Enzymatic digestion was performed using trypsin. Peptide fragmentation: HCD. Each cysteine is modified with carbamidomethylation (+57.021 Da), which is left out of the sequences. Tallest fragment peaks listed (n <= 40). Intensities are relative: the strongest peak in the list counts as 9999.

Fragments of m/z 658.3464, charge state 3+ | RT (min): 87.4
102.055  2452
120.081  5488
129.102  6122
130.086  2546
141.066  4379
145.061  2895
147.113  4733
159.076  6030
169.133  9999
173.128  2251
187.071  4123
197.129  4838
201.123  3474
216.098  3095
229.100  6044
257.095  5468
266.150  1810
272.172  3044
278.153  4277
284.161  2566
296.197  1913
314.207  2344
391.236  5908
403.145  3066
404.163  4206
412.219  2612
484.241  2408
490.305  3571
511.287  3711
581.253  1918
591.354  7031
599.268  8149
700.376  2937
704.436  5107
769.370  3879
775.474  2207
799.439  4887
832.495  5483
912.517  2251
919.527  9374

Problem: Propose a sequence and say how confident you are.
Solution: GEPVSAEDLGVSGALTVLMK
Conf.: confident, 99%
Other contenders: none in contention

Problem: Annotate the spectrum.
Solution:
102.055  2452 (immonium E)
120.081  5488 (?)
129.102  6122 (y1-H2O)
130.086  2546 (y1-NH3)
141.066  4379 (?)
145.061  2895 (?)
147.113  4733 (y1)
159.076  6030 (a2)
169.133  9999 (?)
173.128  2251 (?)
187.071  4123 (b2)
197.129  4838 (?)
201.123  3474 (?)
216.098  3095 (int SGA)
229.100  6044 (?)
257.095  5468 (?)
266.150  1810 (int PVS-H2O)
272.172  3044 (?)
278.153  4277 (y2)
284.161  2566 (int PVS)
296.197  1913 (int LTV-H2O)
314.207  2344 (int LTV)
391.236  5908 (y3)
403.145  3066 (int SAED)
404.163  4206 (?)
412.219  2612 (?)
484.241  2408 (int PVSAE)
490.305  3571 (y4)
511.287  3711 (?)
581.253  1918 (?)
591.354  7031 (y5)
599.268  8149 (int PVSAED)
700.376  2937 (?)
704.436  5107 (y6)
769.370  3879 (?)
775.474  2207 (y7)
799.439  4887 (?)
832.495  5483 (y8)
912.517  2251 (?)
919.527  9374 (y9)